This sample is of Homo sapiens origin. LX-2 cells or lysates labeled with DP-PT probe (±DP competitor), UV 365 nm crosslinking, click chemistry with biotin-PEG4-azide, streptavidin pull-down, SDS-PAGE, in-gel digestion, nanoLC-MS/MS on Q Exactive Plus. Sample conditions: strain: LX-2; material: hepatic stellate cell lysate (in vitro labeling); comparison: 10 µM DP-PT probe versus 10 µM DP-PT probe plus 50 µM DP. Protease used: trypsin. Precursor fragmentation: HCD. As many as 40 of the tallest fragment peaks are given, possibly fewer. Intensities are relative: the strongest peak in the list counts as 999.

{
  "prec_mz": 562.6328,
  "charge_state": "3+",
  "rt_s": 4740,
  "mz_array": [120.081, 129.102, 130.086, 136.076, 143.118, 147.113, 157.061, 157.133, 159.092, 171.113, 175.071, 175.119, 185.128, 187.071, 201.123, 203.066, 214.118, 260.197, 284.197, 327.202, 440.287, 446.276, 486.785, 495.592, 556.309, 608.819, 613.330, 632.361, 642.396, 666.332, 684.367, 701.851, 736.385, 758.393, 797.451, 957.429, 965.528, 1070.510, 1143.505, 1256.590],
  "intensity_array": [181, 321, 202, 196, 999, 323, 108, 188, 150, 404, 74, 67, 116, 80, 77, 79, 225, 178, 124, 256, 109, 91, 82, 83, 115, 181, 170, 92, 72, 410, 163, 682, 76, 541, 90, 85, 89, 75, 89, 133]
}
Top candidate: GILADEDSSRPVWLK
Estimated probability: 0.99
Lower-ranked matches: none close
Monoisotopic mass: 1684.8784 Da
Precursor error: -1.1 ppm
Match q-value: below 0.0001
From protein: Fatty acid synthase (FASN, P49327)
Protein positions: 1430-1444
Species: Homo sapiens
Precursor neutral mass: 1684.877 Da
Labelled peaks: 129.102 y1-H2O; 130.086 y1-NH3; 143.118 a2; 147.113 y1; 157.061 int. SS-H2O; 157.133 int. LA-CO; 159.092 immonium W; 171.113 b2; 175.071 int. SS; 185.128 int. LA; 187.071 int. AD; 203.066 int. DS; 260.197 y2; 284.197 b3; 446.276 y3; 486.785 y8^2; 608.819 y10^2; 642.396 y5; 666.332 y11^2; 701.851 y12^2; 758.393 y13^2